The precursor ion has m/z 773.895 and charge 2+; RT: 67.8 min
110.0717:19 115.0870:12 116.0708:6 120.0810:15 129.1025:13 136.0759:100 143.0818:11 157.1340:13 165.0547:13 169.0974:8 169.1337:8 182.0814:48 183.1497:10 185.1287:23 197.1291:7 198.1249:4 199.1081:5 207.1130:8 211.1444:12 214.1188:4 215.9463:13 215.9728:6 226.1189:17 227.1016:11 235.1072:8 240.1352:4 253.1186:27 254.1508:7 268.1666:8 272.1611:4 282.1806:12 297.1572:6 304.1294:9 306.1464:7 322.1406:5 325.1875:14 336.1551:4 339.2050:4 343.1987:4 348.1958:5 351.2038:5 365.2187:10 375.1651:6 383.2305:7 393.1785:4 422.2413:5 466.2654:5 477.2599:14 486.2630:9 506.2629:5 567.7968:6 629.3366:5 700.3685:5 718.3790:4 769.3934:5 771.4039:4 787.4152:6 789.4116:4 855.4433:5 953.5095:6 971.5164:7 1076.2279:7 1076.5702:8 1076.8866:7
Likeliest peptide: LAYSAPLATTYAAAY
Assignment confidence: 90%
Close rivals: none close
Molecular formula: C73H107N15O22; Theoretical neutral mass: 1545.7715 Da; Explained intensity: 43%; Backbone bonds with an ion: 5 of 14; Protein: Uncharacterized protein (HERILL_LOCUS5691, A0A7R8ULH2); Residues: 24-38; Taxon: Hermetia illucens
Matched peaks:
imm Y	136.08
a(2)	157.13
y(1)	182.08
b(2)	185.13
internal AAA	214.12
y(2)-H2O	235.11
y(2)	253.12
internal APL	282.18
internal AYS-H2O	304.13
y(3)-H2O	306.15
internal AYS	322.14
internal TYA	336.16
b(3)	348.20
internal PLAT	383.23
internal AYSA	393.18
b(5)	506.26
b(10)-H2O	971.52

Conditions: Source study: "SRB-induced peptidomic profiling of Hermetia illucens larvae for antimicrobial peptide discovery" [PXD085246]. Biological source: Hermetia illucens. No protease was added before measurement. MS/MS on Q Exactive HF-X, fragmentation by HCD.